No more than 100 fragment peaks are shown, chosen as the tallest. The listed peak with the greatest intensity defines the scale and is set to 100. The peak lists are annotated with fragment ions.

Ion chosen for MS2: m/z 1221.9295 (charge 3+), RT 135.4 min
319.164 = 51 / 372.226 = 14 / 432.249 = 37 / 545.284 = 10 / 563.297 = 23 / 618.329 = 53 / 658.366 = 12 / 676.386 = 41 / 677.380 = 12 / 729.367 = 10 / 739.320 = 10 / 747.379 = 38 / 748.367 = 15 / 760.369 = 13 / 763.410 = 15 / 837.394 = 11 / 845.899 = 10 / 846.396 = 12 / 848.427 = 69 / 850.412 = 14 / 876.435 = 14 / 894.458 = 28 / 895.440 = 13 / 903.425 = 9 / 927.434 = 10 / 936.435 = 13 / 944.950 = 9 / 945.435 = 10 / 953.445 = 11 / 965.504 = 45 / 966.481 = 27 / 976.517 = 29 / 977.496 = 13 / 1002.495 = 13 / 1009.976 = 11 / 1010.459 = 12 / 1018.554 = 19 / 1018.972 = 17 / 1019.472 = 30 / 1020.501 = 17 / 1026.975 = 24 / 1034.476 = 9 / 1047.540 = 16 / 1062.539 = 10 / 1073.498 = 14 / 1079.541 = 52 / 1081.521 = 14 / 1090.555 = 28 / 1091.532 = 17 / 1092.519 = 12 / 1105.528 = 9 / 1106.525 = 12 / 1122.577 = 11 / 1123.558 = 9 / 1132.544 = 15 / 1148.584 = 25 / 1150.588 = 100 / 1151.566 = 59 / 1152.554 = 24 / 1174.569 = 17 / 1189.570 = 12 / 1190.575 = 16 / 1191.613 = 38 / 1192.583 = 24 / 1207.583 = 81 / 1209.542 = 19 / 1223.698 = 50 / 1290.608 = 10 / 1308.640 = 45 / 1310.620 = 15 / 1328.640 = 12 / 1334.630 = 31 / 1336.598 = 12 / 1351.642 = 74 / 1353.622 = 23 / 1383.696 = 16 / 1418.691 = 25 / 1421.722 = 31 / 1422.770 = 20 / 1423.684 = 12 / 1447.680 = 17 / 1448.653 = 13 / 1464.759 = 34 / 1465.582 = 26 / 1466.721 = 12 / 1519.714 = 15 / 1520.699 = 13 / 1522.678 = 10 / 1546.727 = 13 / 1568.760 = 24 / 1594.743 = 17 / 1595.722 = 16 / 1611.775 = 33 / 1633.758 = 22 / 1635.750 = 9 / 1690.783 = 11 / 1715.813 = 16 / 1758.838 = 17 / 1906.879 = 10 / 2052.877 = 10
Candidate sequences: no reliable match
Neutral mass: 3662.767 Da

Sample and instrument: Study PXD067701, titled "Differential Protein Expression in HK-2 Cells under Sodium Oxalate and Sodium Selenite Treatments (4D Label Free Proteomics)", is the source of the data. Source organism: Homo sapiens. Conditions of this sample: strain: HK-2; material: cells. The peptides come from proteins digested with trypsin. The mass spectrometer used was Q Exactive, with HCD as the fragmentation method.